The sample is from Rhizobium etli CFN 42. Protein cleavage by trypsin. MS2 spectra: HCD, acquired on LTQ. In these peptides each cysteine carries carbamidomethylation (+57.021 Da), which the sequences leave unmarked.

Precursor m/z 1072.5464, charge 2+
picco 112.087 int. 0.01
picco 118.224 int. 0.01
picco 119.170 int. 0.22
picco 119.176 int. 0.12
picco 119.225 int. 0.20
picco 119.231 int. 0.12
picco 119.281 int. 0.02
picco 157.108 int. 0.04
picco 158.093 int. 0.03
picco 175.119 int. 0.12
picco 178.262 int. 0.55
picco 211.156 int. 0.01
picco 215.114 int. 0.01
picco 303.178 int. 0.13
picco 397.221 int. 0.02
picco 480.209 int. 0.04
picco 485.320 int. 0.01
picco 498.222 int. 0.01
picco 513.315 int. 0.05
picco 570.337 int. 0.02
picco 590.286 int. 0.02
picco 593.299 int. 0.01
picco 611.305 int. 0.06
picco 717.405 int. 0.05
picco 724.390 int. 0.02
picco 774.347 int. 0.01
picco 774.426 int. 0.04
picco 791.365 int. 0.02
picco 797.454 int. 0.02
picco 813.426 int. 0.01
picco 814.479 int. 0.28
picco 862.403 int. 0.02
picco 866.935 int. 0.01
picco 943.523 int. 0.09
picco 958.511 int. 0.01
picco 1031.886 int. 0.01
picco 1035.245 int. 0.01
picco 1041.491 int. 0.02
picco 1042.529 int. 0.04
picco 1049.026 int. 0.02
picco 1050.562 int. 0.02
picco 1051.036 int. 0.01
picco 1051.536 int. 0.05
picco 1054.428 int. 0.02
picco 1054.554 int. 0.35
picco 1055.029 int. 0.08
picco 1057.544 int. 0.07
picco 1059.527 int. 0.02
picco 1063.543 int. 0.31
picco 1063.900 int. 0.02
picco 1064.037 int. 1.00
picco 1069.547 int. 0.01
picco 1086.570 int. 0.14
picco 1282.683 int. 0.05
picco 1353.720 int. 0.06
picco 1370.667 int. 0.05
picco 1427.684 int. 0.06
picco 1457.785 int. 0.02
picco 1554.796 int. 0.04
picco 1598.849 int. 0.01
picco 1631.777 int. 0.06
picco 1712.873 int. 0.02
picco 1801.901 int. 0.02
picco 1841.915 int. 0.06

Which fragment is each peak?
- Imm-R-NH3, 112.09
- y1-H2O, 157.11
- y1-NH3, 158.09
- y1, 175.12
- y2-NH3, 215.11
- y3, 303.18
- b4-NH3, 397.22
- a5, 485.32
- b5, 513.32
- b6, 570.34
- y6, 590.29
- b7, 717.41
- b8, 774.43
- y8, 791.37
- b17 2+, 813.43
- y9, 862.40
- b10, 958.51
- y11-NH3, 1041.49
- prec-H2O 2+, 1063.54
- prec-NH3 2+, 1064.04
- b11-NH3, 1069.55
- b11, 1086.57
- b13, 1282.68
- b14, 1353.72
- y14, 1370.67
- y15, 1427.68
- b16, 1554.80
- y17, 1631.78
- b18, 1712.87
- b19, 1841.92

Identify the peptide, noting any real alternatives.
RVSAVGFGPSQPVASNASEAGR
Estimated probability: 99%

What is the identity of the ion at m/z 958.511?
The peak at m/z 958.511 is the ion b10, which here means the first 10 residues (RVSAVGFGPS), charge 1+.

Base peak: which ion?
The peak at m/z 1064.037 comes from prec-NH3 2+, that is, the whole peptide after loss of ammonia.

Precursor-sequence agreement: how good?
theoretical_mz=1072.5458; error=+0.6 ppm.

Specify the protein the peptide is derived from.
Outer membrane lipoprotein (ompA, Q2K6F8), residues 184 to 205.